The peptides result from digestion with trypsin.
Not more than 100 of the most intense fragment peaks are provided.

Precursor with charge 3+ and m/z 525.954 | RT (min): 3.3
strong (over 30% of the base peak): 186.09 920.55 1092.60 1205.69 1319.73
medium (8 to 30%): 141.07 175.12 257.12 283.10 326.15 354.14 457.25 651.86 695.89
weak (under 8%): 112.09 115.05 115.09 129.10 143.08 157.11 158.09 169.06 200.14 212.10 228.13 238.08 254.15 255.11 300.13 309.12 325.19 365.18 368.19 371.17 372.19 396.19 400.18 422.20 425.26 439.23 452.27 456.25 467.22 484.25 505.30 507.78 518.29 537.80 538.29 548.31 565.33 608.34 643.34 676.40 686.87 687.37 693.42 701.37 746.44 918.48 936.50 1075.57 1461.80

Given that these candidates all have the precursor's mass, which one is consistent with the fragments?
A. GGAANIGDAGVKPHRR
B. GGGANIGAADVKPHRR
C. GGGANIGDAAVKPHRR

A: GGAANIGDAGVKPHRR.

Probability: 99%
Labelled peaks:
* 1092.60 = y10
* 1319.73 = y12
* 920.55 = y8
* 1205.69 = y11
* 186.09 = b3
* 695.89 = y13++
* 354.14 = b5-NH3
* 175.12 = y1
* 257.12 = b4
* 651.86 = y12-NH3++
* 467.22 = b6-NH3
* 518.29 = y9++
* 548.31 = y4-NH3
* 200.14 = internal NI-CO
* 565.33 = y4
* 115.05 = b2
* 538.29 = y10-NH3++
* 1461.80 = y14
* 687.37 = y13-NH3++
* 452.27 = y8-NH3++
* 484.25 = b6
* 158.09 = a3
* 115.09 = internal AA-CO
* 228.13 = internal NI
* 143.08 = internal AA
* 400.18 = internal NIGD
* 371.17 = b5
* 112.09 = imm(R-NH3)
* 701.37 = b15++
* 676.40 = y5-NH3
* 456.25 = a6
* 537.80 = y10-H2O++
* 157.11 = y1-H2O
* 686.87 = y13-H2O++
* 1075.57 = y10-NH3
* 425.26 = y7++